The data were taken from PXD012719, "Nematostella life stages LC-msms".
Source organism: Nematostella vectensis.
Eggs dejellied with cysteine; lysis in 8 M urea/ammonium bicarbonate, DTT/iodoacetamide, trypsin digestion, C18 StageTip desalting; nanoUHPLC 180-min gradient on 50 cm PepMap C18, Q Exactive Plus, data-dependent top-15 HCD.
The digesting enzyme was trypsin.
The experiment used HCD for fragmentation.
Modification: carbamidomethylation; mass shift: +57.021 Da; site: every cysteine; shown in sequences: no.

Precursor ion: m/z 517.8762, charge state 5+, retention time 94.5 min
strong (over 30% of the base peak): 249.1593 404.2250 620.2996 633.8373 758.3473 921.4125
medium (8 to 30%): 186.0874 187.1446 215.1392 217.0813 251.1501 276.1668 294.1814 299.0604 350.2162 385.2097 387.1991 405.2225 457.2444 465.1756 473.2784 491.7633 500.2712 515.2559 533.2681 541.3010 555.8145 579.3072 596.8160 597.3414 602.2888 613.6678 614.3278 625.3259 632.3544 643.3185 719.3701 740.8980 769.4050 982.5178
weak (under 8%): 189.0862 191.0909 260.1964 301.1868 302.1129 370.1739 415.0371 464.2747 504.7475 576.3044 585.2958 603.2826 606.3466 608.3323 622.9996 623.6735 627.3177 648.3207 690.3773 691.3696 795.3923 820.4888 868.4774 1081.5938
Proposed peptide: NAYHKPSINLDKVWSLVSEQTR [0.90]
Modifications: none
Theoretical neutral mass: 2584.3398 Da
Mass error: +1.9 ppm
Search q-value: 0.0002
Protein: Large ribosomal subunit protein uL15 (NEMVEDRAFT_v1g85854, A7RLF6)
Protein's organism: Nematostella vectensis
Measured neutral mass: 2584.345 Da
Order taken from the database: N1-A2, Y3-D11, W14-L16, T21-R22
Matched peaks: 620.2996 = y5, 404.2250 = y3, 533.2681 = y4, 276.1668 = y2, 186.0874 = b2, 602.2888 = y5-H2O, 387.1991 = y3-NH3, 740.8980 = b13++, 515.2559 = y4-H2O, 719.3701 = y6, 627.3177 = b11++, 691.3696 = b12++, 622.9996 = b16+++, 504.7475 = b9-NH3++